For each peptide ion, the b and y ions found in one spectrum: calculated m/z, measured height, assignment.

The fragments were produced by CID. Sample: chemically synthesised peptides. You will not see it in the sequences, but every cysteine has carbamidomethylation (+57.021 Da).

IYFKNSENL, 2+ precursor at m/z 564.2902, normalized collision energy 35
246.1448 8 y2
277.1547 36 b2
375.1874 1 y3
377.2001 1 b6 2+
424.2231 7 b3
426.2165 2 y7 2+
441.7214 1 b7 2+
462.2195 1 y4
498.7429 22 b8 2+
507.7482 8 y8 2+
552.3181 2 b4
576.2624 2 y5
666.3610 2 b5
704.3574 16 y6
753.3930 3 b6
851.4258 100 y7
882.4356 19 b7
996.4785 6 b8
1014.4891 8 y8

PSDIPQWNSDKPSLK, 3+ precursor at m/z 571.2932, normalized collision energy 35
174.1181 1 y3 2+
185.0921 5 b2
260.1969 1 y2
286.6920 5 y5 2+
300.1190 32 b3
344.2054 1 y6 2+
347.2289 1 y3
387.7214 4 y7 2+
413.2031 30 b4
444.2816 20 y4
444.7429 20 y8 2+
510.2558 3 b5
537.7825 11 y9 2+
601.8118 1 y10 2+
634.7990 1 b11 2+
638.3144 12 b6
650.3383 100 y11 2+
687.4036 6 y6
706.8802 19 y12 2+
726.8413 1 b13 2+
764.3937 67 y13 2+
774.4356 14 y7
807.9097 87 y14 2+
824.3937 4 b7
888.4785 11 y8
938.4366 1 b8
1025.4686 1 b9
1074.5579 8 y9
1140.4956 3 b10
1202.6165 1 y10
1268.5906 1 b11
1299.6692 1 y11
1452.6754 1 b13

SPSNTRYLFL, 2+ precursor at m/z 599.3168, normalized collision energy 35
185.0921 2 b2
272.1241 1 b3
279.1703 41 y2
322.1616 1 b6 2+
356.2130 1 y5 2+
386.1670 2 b4
392.2544 1 y3
403.6932 2 b7 2+
460.2352 17 b8 2+
463.7584 1 y7 2+
487.2147 2 b5
507.2744 3 y8 2+
533.7695 100 b9 2+
555.8007 15 y9 2+
643.3158 12 b6
711.4188 6 y5
806.3792 10 b7
812.4665 8 y6
919.4632 78 b8
926.5094 6 y7
1013.5414 10 y8
1066.5316 11 b9
1110.5942 1 y9

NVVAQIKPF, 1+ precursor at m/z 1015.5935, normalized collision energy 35
313.1870 14 b3
384.2242 10 b4
391.2340 10 y3
504.3181 4 y4
512.2827 25 b5
625.3668 100 b6
632.3766 3 y5
703.4138 8 y6
753.4617 7 b7
802.4822 4 y7
850.5145 11 b8
901.5505 2 y8

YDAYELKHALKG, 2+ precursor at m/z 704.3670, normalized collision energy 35
204.1343 7 y2
279.0975 16 b2
317.2183 7 y3
327.2083 1 y6 2+
350.1347 16 b3
383.7503 1 y7 2+
388.2554 8 y4
442.2134 1 b7 2+
448.2716 2 y8 2+
510.7429 1 b8 2+
513.1980 3 b4
525.3143 33 y5
529.8033 10 y9 2+
546.2615 12 b9 2+
565.3218 83 y10 2+
602.8035 17 b10 2+
622.8353 9 y11 2+
642.2406 7 b5
653.4093 22 y6
666.8510 100 b11 2+
755.3246 10 b6
766.4934 23 y7
883.4196 5 b7
895.5359 22 y8
1020.4785 1 b8
1058.5994 10 y9
1091.5156 14 b9
1129.6365 10 y10
1204.5997 48 b10
1244.6633 1 y11

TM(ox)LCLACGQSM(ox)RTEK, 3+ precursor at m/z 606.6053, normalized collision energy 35
249.0903 7 b2
267.1557 1 y4 2+
276.1554 1 y2
362.1744 3 b3
377.2031 1 y3
384.1895 1 y6 2+
448.2187 1 y7 2+
476.7295 1 y8 2+
522.2051 2 b4
533.3042 1 y4
556.7448 4 y9 2+
592.2634 10 y10 2+
635.2891 1 b5
648.8054 10 y11 2+
680.3396 1 y5
706.3262 1 b6
728.8207 44 y12 2+
767.3716 1 y6
771.8302 1 b13 2+
785.3627 100 y13 2+
836.3515 2 b14 2+
858.8804 3 y14 2+
866.3569 1 b7
895.4302 1 y7
923.3784 1 b8
952.4517 1 y8
1051.4369 1 b9
1112.4823 1 y9
1183.5194 1 y10
1285.5044 1 b11

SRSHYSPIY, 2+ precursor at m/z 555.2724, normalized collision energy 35
182.0812 2 y1
234.6193 1 b4 2+
244.1404 1 b2
295.1652 3 y2
316.1510 1 b5 2+
331.1725 1 b3
359.6670 5 b6 2+
392.2180 26 y3
408.1934 40 b7 2+
433.7058 1 y7 2+
464.7354 100 b8 2+
468.2314 10 b4
479.2500 12 y4
511.7563 1 y8 2+
631.2947 21 b5
642.3134 2 y5
718.3267 45 b6
779.3723 1 y6
815.3795 1 b7
866.4043 1 y7
928.4636 6 b8

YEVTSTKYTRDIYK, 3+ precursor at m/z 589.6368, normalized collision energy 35
212.1337 1 y3 2+
293.1132 19 b2
310.1761 1 y2
392.1816 2 b3
398.2216 1 y6 2+
405.2056 1 b7 2+
423.2602 4 y3
479.7533 2 y7 2+
486.7373 3 b8 2+
493.2293 1 b4
538.2871 2 y4
543.8007 4 y8 2+
580.2613 9 b5
594.3246 1 y9 2+
615.3117 1 b10 2+
637.8406 12 y10 2+
672.8251 10 b11 2+
681.3090 1 b6
688.3644 30 y11 2+
694.3882 1 y5
729.3672 16 b12 2+
737.8986 100 y12 2+
795.4359 1 y6
802.4199 16 y13 2+
809.4039 1 b7
810.8989 3 b13 2+
958.4993 2 y7
972.4673 1 b8
1086.5942 1 y8
1187.6418 1 y9
1229.6161 1 b10
1274.6740 1 y10
1457.7271 1 b12

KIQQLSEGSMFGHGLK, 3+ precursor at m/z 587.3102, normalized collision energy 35
227.6423 2 y4 2+
242.1863 8 b2
256.1530 2 y5 2+
260.1969 5 y2
306.1974 2 b5 2+
317.2183 11 y3
329.6872 8 y6 2+
349.7134 4 b6 2+
370.2449 7 b3
395.2074 18 y7 2+
414.2347 3 b7 2+
438.7234 13 y8 2+
442.7455 6 b8 2+
454.2773 16 y4
467.2342 40 y9 2+
486.2614 10 b9 2+
498.3035 15 b4
511.2987 59 y5
531.7555 12 y10 2+
575.2715 100 y11 2+
611.3875 21 b5
625.3159 3 b11 2+
631.8135 8 y12 2+
653.8267 3 b12 2+
658.3671 84 y6
695.8428 10 y13 2+
698.4196 11 b6
722.3561 27 b13 2+
759.8721 21 y14 2+
789.4076 29 y7
807.4089 57 b15 2+
816.4141 83 y15 2+
827.4622 19 b7
876.4396 12 y8
884.4836 11 b8
933.4611 24 y9
971.5156 21 b9
1062.5037 5 y10
1102.5562 10 b10
1149.5358 4 y11
1249.6245 1 b11
1262.6198 2 y12
1306.6460 1 b12
1390.6783 1 y13

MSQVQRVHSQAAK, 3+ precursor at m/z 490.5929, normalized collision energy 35
147.1128 2 y1
209.1264 1 y4 2+
218.1499 1 y2
219.0798 5 b2
289.1870 1 y3
321.1719 2 y6 2+
347.1384 4 b3
365.6869 4 b6 2+
370.7061 1 y7 2+
415.2211 2 b7 2+
417.2456 1 y4
448.7567 9 y8 2+
483.7505 13 b8 2+
504.2776 14 y5
512.7859 20 y9 2+
527.2665 2 b9 2+
562.3202 36 y10 2+
574.2654 1 b5
591.2958 2 b10 2+
626.3495 70 y11 2+
626.8144 70 b11 2+
641.3365 7 y6
662.3329 34 b12 2+
669.8655 100 y12 2+
730.3665 1 b6
740.4050 1 y7
829.4349 3 b7
896.5061 1 y8
966.4938 1 b8
1053.5259 1 b9
1123.6331 1 y10

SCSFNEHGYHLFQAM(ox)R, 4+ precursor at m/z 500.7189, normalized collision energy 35
175.1190 5 y1
197.0994 2 y3 2+
248.0699 52 b2
261.1287 5 y4 2+
306.8253 6 y7 3+
322.1544 3 y2
334.6629 8 y5 2+
335.1020 12 b3
361.1798 3 y8 3+
380.1869 1 y9 3+
391.2049 17 y6 2+
393.1915 30 y3
407.1577 6 b10 3+
425.8732 14 y10 3+
431.6610 3 b7 2+
444.8524 25 b11 3+
459.7343 6 y7 2+
482.1704 32 b4
506.9017 20 y12 3+
521.2501 42 y4
536.5614 12 b13 3+
541.2660 9 y8 2+
555.9246 100 y13 3+
560.2404 10 b14 3+
569.7767 26 y9 2+
596.2133 13 b5
609.2522 3 b15 3+
610.2329 58 b10 2+
638.2787 95 y15 3+
638.3062 95 y10 2+
666.7750 39 b11 2+
668.3185 40 y5
702.8275 5 y11 2+
725.2559 1 b6
740.3091 6 b12 2+
759.8489 29 y12 2+
781.4025 6 y6
804.3384 1 b13 2+
833.3832 2 y13 2+
839.8570 2 b14 2+
862.3148 1 b7
876.8992 1 y14 2+
918.4614 1 y7
919.3363 1 b8
956.9145 1 y15 2+
1081.5248 1 y8
1082.3997 1 b9
1138.5463 1 y9